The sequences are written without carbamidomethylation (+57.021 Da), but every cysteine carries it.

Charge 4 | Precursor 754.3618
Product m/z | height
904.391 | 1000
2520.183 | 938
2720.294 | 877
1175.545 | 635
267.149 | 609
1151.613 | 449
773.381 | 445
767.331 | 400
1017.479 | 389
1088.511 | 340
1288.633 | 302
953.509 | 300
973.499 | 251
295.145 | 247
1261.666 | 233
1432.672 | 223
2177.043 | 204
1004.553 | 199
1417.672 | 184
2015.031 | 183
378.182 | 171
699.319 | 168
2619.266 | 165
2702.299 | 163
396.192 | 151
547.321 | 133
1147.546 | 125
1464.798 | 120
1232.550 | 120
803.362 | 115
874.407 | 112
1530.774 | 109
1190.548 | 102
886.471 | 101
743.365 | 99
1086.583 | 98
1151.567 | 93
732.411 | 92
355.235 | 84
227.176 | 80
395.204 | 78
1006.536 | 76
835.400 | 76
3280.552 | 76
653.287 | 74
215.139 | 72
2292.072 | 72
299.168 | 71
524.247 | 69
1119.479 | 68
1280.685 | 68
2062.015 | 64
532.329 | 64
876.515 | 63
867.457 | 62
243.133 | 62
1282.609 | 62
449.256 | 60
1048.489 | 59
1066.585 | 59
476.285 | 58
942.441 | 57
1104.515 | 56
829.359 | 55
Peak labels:
  395.204 y3 +GYR
  524.247 y4 +E
  653.287 y5 +E
  767.331 y6 +N
  904.391 y7 +H
  1017.479 y8 +I
  1088.511 y9 +A
  1175.545 y10 +S
  1288.633 y11 +I
  1417.672 y12 +E
  2062.015 y17
  2177.043 y18 +D
  2292.072 y19 +D
  2520.183 y21 +LD
  2619.266 y22 +V
  2720.294 y23 +T
  295.145 b2 +FF
  396.192 b3 +T
  2702.299 y23-H2O
  378.182 b3-H2O
  267.149 a2
  215.139 internal LE-CO
  243.133 internal LE
Best hit: FFTVLDDDRNNFLEISAIHNEEGYR
Confidence: confident, 99%
Also possible: n/a
Modified residues: none | Error: -0.8 ppm | Measured neutral mass: 3013.418 Da | Stretches of unproven order: L5-D6, R9-L13, G23-R25

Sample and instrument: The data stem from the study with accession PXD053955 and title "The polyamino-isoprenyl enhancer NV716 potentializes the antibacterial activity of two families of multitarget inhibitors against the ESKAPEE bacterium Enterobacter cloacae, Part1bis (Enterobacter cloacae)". The biological material was derived from Enterobacter cloacae. Recorded for this sample: strain: ATCC 23355; material: cell lysate; extract: streptavidin enrichment of click-labelled proteins. The protease here was trypsin. Instrument = Q Exactive Plus. Where isotope peaks gave a fragment's charge, it was converted to its singly charged m/z.